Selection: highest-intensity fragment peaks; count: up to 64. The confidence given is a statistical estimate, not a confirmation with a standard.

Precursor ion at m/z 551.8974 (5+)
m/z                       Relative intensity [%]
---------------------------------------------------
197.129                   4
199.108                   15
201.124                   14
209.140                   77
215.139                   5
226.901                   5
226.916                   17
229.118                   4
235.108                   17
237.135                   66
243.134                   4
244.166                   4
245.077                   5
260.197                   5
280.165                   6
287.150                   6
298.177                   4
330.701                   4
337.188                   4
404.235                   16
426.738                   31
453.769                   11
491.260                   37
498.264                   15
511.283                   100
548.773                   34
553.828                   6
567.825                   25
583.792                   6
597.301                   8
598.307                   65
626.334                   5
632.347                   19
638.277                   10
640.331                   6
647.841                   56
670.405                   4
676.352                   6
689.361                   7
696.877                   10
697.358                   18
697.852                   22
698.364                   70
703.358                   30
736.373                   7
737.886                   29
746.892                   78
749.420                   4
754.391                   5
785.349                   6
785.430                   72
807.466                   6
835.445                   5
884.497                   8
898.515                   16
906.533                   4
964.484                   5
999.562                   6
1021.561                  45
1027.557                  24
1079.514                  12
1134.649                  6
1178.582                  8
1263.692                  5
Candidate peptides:
#1 HVPRAVFVDLEPTVVDEVRTGTYR: 0.99
Formula: C123H195N35O37 | Theoretical neutral mass: 2754.4453 Da | Share of listed intensity explained: 74% | Measured neutral mass: 2754.451 Da | Residues the ladder does not order: H1-V2, P3-V6, V18-R19, T20-R24
Peak identities: 597.30 = y5, 426.74 = y7++, 491.26 = y8++, 548.77 = y9++, 598.31 = y10++, 647.84 = y11++, 698.36 = y12++, 746.89 = y13++, 498.26 = y13+++, 237.14 = b2, 330.70 = b6++, 807.47 = b7, 404.24 = b7++, 906.53 = b8, 453.77 = b8++, 1021.56 = b9, 511.28 = b9++, 1134.65 = b10, 567.83 = b10++, 1263.69 = b11, 632.35 = b11++, 736.37 = y6-NH3, 835.45 = y7-NH3, 964.48 = y8-NH3, 1079.51 = y9-NH3, 1178.58 = y10-NH3, 689.36 = y12-H2O++, 737.89 = y13-H2O++, 209.14 = a2, 197.13 = internal-VP, 199.11 = internal-PT, 201.12 = internal-TV, 215.14 = internal-LE-CO, 229.12 = internal-DL, 243.13 = internal-LE, 245.08 = internal-DE, 280.17 = internal-PTV-H2O, 298.18 = internal-PTV, 670.41 = internal-PRAVFV

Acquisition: The enzyme used for digestion was trypsin. Spectra from Orbitrap Exploris 480, fragmentation method HCD.